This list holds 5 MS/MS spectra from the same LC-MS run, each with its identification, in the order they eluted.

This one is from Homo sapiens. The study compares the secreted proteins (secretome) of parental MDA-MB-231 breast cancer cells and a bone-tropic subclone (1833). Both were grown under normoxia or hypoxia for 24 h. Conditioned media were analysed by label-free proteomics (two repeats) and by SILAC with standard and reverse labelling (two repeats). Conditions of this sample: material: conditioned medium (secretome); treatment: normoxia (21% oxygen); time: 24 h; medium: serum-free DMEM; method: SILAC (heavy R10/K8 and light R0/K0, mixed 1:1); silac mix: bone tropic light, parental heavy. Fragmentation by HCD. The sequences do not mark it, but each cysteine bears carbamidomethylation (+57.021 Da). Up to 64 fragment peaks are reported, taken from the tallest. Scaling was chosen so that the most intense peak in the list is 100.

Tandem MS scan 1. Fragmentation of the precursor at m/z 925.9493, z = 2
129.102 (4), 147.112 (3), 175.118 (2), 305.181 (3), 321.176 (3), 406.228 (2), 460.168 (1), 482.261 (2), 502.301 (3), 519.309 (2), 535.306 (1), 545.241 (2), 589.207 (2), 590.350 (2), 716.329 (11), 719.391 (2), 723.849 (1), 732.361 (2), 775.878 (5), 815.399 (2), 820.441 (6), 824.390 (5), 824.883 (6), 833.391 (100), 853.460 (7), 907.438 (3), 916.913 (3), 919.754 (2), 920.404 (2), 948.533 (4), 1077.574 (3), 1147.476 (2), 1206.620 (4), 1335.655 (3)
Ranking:
1. GKDSQEEEKTEALTSAK (prob. 99%)
Formula: C75H127N21O33
Protein match: Gelsolin (GSN, P06396)
Location: 712-728
Ion assignments:
129.102 4 y1-H2O
147.112 3 y1
175.118 2 none
305.181 3 y3
321.176 3 none
406.228 2 y4
460.168 1 DSQE internal
482.261 2 none
502.301 3 none
519.309 2 y5
535.306 1 none
545.241 2 none
589.207 2 none
590.350 2 y6
716.329 11 none
719.391 2 y7
723.849 1 y13-NH3^2
732.361 2 y13^2
775.878 5 y14^2
815.399 2 none
820.441 6 y8
824.390 5 y15-H2O^2
824.883 6 y15-NH3^2
833.391 100 y15^2
853.460 7 none
907.438 3 none
916.913 3 none
919.754 2 none
920.404 2 none
948.533 4 y9
1077.574 3 y10
1147.476 2 none
1206.620 4 y11
1335.655 3 y12

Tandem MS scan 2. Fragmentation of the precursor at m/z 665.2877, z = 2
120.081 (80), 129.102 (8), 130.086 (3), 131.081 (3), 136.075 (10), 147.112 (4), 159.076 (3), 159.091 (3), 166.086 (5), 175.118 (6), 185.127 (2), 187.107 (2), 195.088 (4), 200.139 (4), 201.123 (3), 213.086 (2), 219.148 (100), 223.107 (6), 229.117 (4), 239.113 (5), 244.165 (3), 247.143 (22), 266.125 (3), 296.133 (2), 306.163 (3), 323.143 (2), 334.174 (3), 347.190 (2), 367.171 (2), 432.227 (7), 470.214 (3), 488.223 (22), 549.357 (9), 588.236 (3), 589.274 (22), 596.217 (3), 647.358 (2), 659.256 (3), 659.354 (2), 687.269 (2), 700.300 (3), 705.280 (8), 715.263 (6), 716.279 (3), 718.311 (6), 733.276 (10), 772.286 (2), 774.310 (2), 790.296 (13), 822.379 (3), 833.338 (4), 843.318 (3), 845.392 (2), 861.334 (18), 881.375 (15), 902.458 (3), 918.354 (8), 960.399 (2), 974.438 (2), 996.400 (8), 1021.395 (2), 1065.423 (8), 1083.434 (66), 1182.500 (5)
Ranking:
1. FVSDYETHGAGF (prob. 99%)
Formula: C61H80N14O20
Protein match: Neuropilin-1 (NRP1, O14786)
Location: 123-134
Ion assignments:
120.081 80 imm. F
129.102 8 none
130.086 3 none
131.081 3 none
136.075 10 imm. Y
147.112 4 none
159.076 3 none
159.091 3 none
166.086 5 y1
175.118 6 none
185.127 2 none
187.107 2 VS internal
195.088 4 HG internal
200.139 4 none
201.123 3 none
213.086 2 none
219.148 100 a2
223.107 6 y2
229.117 4 none
239.113 5 TH internal
244.165 3 none
247.143 22 b2
266.125 3 HGA internal
296.133 2 THG internal
306.163 3 none
323.143 2 HGAG internal
334.174 3 b3
347.190 2 none
367.171 2 THGA internal
432.227 7 none
470.214 3 none
488.223 22 y5
549.357 9 none
588.236 3 none
589.274 22 y6
596.217 3 none
647.358 2 none
659.256 3 none
659.354 2 none
687.269 2 none
700.300 3 y7-H2O
705.280 8 none
715.263 6 none
716.279 3 none
718.311 6 y7
733.276 10 none
772.286 2 none
774.310 2 none
790.296 13 none
822.379 3 none
833.338 4 none
843.318 3 none
845.392 2 none
861.334 18 none
881.375 15 y8
902.458 3 none
918.354 8 none
960.399 2 none
974.438 2 none
996.400 8 y9
1021.395 2 none
1065.423 8 y10-H2O
1083.434 66 y10
1182.500 5 y11

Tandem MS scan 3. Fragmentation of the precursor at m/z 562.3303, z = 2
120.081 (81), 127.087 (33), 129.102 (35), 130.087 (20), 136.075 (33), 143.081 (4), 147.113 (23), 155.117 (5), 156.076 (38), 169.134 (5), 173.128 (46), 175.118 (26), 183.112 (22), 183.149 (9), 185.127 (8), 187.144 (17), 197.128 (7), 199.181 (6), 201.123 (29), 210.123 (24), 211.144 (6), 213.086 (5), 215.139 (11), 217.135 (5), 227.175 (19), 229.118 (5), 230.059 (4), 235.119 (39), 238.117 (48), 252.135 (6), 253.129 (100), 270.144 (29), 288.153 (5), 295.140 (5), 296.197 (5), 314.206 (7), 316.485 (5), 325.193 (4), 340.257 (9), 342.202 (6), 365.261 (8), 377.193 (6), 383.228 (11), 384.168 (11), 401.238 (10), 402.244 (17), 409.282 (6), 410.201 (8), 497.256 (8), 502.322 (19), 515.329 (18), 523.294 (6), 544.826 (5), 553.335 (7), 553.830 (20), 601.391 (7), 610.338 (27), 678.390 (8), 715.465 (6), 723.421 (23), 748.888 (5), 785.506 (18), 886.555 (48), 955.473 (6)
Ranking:
1. (carb)-HGTALSILIR (prob. 90%)
Formula: C49H86N16O14
Ion assignments:
120.081 81 none
127.087 33 none
129.102 35 none
130.087 20 none
136.075 33 none
143.081 4 none
147.113 23 none
155.117 5 none
156.076 38 none
169.134 5 none
173.128 46 none
175.118 26 y1
183.112 22 none
183.149 9 none
185.127 8 none
187.144 17 none
197.128 7 none
199.181 6 none
201.123 29 none
210.123 24 none
211.144 6 none
213.086 5 none
215.139 11 none
217.135 5 none
227.175 19 none
229.118 5 none
230.059 4 none
235.119 39 none
238.117 48 none
252.135 6 none
253.129 100 b5-H2O^2
270.144 29 none
288.153 5 none
295.140 5 none
296.197 5 none
314.206 7 none
316.485 5 none
325.193 4 none
340.257 9 none
342.202 6 none
365.261 8 none
377.193 6 none
383.228 11 none
384.168 11 none
401.238 10 none
402.244 17 none
409.282 6 none
410.201 8 none
497.256 8 none
502.322 19 none
515.329 18 none
523.294 6 none
544.826 5 none
553.335 7 prec-H2O^2
553.830 20 prec-NH3^2
601.391 7 y5
610.338 27 none
678.390 8 none
715.465 6 none
723.421 23 none
748.888 5 none
785.506 18 none
886.555 48 y8
955.473 6 none

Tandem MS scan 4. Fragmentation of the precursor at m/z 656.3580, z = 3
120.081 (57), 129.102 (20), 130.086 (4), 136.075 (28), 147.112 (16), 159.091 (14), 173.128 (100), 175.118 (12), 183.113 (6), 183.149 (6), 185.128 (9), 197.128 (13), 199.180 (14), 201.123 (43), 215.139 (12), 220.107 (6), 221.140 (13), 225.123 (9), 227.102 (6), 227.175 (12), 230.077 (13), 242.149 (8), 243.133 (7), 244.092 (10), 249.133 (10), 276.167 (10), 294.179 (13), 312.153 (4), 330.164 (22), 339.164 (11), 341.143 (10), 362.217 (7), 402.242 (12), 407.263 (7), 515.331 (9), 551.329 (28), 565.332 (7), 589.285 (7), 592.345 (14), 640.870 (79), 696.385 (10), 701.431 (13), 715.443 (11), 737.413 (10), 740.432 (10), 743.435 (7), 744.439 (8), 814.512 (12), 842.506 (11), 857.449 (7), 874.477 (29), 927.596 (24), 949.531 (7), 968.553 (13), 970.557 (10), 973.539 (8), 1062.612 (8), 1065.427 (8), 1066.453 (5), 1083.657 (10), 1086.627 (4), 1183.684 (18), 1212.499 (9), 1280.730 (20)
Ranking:
1. SIELNEPPLVHTAASLFK picked at isotope +1 (prob. 90%)
Formula: C90H144N22O27
Protein match: Proteasome subunit beta type-6 (PSMB6, P28072)
Location: 101-118
Ion assignments:
120.081 57 imm. F
129.102 20 y1-H2O
130.086 4 y1-NH3
136.075 28 none
147.112 16 y1
159.091 14 none
173.128 100 a2
175.118 12 none
183.113 6 b2-H2O
183.149 6 none
185.128 9 none
197.128 13 none
199.180 14 none
201.123 43 b2
215.139 12 IE-CO internal
220.107 6 none
221.140 13 none
225.123 9 IE-H2O internal
227.102 6 EP internal
227.175 12 none
230.077 13 none
242.149 8 none
243.133 7 IE internal
244.092 10 NE internal
249.133 10 none
276.167 10 y2-H2O
294.179 13 y2
312.153 4 b3-H2O
330.164 22 b3
339.164 11 none
341.143 10 NEP internal
362.217 7 none
402.242 12 none
407.263 7 y3
515.331 9 none
551.329 28 none
565.332 7 y5
589.285 7 none
592.345 14 y11^2
640.870 79 y12^2
696.385 10 y13-H2O^2
701.431 13 none
715.443 11 none
737.413 10 y7
740.432 10 none
743.435 7 none
744.439 8 none
814.512 12 none
842.506 11 none
857.449 7 y8-NH3
874.477 29 y8
927.596 24 none
949.531 7 none
968.553 13 none
970.557 10 none
973.539 8 y9
1062.612 8 none
1065.427 8 none
1066.453 5 none
1083.657 10 none
1086.627 4 y10
1183.684 18 y11
1212.499 9 none
1280.730 20 y12

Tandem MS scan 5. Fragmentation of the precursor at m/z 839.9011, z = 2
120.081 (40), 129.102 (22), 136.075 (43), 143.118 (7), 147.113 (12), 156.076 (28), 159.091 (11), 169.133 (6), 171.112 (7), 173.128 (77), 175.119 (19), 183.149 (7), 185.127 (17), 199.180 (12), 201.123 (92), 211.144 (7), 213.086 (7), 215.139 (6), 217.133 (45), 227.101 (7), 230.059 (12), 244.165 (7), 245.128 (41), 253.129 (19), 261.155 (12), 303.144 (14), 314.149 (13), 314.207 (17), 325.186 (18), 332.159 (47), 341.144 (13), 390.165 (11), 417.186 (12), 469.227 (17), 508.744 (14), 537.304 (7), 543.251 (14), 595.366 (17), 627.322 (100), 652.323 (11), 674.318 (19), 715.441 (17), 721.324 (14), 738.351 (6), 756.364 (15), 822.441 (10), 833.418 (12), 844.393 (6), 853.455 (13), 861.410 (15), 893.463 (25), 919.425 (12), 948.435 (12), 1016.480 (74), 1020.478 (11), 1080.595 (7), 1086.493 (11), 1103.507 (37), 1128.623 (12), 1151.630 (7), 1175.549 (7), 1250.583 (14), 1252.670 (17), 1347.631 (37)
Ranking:
1. SLMPFSPYEPLNFH (prob. 99%)
Formula: C80H111N17O21S
Protein match: Clusterin (CLU, P10909)
Location: 228-241
Ion assignments:
120.081 40 imm. F
129.102 22 none
136.075 43 imm. Y
143.118 7 none
147.113 12 none
156.076 28 y1
159.091 11 none
169.133 6 none
171.112 7 none
173.128 77 a2
175.119 19 none
183.149 7 PL-CO internal
185.127 17 none
199.180 12 none
201.123 92 b2
211.144 7 PL internal
213.086 7 none
215.139 6 none
217.133 45 PF-CO internal
227.101 7 EP internal
230.059 12 none
244.165 7 none
245.128 41 PF internal
253.129 19 none
261.155 12 none
303.144 14 y2
314.149 13 b3-H2O
314.207 17 none
325.186 18 PLN internal
332.159 47 b3
341.144 13 none
390.165 11 PYE internal
417.186 12 y3
469.227 17 none
508.744 14 y8^2
537.304 7 none
543.251 14 y9-H2O^2
595.366 17 none
627.322 100 y5
652.323 11 none
674.318 19 y11^2
715.441 17 none
721.324 14 none
738.351 6 y6-H2O
756.364 15 y6
822.441 10 none
833.418 12 none
844.393 6 none
853.455 13 none
861.410 15 none
893.463 25 none
919.425 12 y7
948.435 12 none
1016.480 74 y8
1020.478 11 none
1080.595 7 none
1086.493 11 y9-NH3
1103.507 37 y9
1128.623 12 none
1151.630 7 none
1175.549 7 none
1250.583 14 y10
1252.670 17 none
1347.631 37 y11